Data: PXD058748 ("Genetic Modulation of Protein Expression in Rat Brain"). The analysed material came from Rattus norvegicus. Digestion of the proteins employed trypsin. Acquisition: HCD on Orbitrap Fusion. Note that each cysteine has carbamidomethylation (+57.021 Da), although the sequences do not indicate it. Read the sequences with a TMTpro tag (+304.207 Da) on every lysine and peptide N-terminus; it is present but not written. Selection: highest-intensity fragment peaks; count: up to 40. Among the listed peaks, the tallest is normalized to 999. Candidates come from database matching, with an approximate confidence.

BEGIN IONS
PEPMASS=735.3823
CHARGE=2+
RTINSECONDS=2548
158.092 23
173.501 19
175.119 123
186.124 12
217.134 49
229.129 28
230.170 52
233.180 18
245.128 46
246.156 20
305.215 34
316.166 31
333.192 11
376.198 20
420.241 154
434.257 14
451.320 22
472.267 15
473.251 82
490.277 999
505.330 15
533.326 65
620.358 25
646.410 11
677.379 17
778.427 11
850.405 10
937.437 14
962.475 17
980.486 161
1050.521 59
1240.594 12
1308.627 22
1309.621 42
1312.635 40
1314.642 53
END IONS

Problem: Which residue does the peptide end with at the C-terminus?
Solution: Arginine [R].

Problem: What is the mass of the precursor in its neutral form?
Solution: 1468.750 Da = 2 × (m/z − 1.00728).

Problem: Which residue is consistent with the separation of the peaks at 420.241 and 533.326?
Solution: It works out to 113.085, which fits leucine or isoleucine (L/I) (residue mass 113.084).

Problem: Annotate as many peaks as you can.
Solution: 175.12 (y1 +R), 246.16 (y2 +A), 490.28 (y4 +PF), 850.41 (y8), 937.44 (y9 +S), 1050.52 (y10 +I), 420.24 (b1 +D), 533.33 (b2 +I), 620.36 (b3 +S), 677.38 (b4 +G), 778.43 (b5 +T), 980.49 (b7 +SD), 158.09 (y1-NH3), 229.13 (y2-NH3), 376.20 (y3-NH3), 472.27 (y4-H2O), 473.25 (y4-NH3), 962.48 (b7-H2O), 505.33 (a2), 217.13 (internal PF-CO), 245.13 (internal PF), 316.17 (internal PFA), 305.22 (cleaved tag)

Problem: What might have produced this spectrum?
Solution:
1. DISGTSDPFAR, 99%